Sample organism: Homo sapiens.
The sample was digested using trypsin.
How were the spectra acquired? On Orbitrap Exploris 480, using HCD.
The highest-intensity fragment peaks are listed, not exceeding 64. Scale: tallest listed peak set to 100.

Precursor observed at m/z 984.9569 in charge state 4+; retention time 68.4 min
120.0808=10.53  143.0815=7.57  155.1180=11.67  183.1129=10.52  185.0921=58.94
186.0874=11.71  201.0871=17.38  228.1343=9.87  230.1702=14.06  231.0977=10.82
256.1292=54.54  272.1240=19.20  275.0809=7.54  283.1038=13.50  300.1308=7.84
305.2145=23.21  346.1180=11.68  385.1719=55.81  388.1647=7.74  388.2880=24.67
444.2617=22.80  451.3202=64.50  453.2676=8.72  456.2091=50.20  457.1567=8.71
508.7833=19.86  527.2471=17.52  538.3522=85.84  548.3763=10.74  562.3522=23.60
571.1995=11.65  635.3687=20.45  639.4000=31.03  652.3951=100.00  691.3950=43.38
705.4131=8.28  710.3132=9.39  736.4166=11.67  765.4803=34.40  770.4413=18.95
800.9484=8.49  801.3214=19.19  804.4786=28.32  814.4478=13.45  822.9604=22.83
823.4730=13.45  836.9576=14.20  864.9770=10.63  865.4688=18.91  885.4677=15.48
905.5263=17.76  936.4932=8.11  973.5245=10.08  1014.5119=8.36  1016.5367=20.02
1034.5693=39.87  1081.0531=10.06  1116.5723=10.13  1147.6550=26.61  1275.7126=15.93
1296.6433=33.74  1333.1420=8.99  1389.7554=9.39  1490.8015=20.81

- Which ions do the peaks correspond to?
  451.3202: y1 +K[+304.2071]; 538.3522: y2 +S; 639.4000: y3 +T; 770.4413: y4 +M; 885.4677: y5 +D; 1014.5119: y6 +E; 1296.6433: y9 +PNA; 864.9770: y10++ +K[+304.2071]; 1016.5367: y13++ +SSE; 1081.0531: y14++ +E; 1116.5723: y15++ +A; 185.0921: b2 +[+42.0106]-AA; 256.1292: b3 +A; 385.1719: b4 +E; 456.2091: b5 +A; 527.2471: b6 +A; 801.3214: b8 +NC[+57.0215]; 228.1343: a3; 143.0815: internal AA; 186.0874: internal AN; 201.0871: internal AE; 272.1240: internal AAE; 275.0809: internal NC[+57.0215]; 346.1180: internal ANC[+57.0215]; 388.1647: internal NC[+57.0215]I; 562.3522: internal EK[+304.2071]; 736.4166: internal SSEK[+304.2071]; 305.2145: cleaved tag

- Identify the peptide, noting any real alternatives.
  {"[+42.0106]-AAAEAANC[+57.0215]IMEVSC[+57.0215]GQAESSEK[+304.2071]PNAEDMTSK[+304.2071]": "firm"}

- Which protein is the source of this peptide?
  Isoform 3 of Protein arginine N-methyltransferase 1 (PRMT1, Q99873-3), residues 2 to 32 (not unique: other genes encoding it, 1).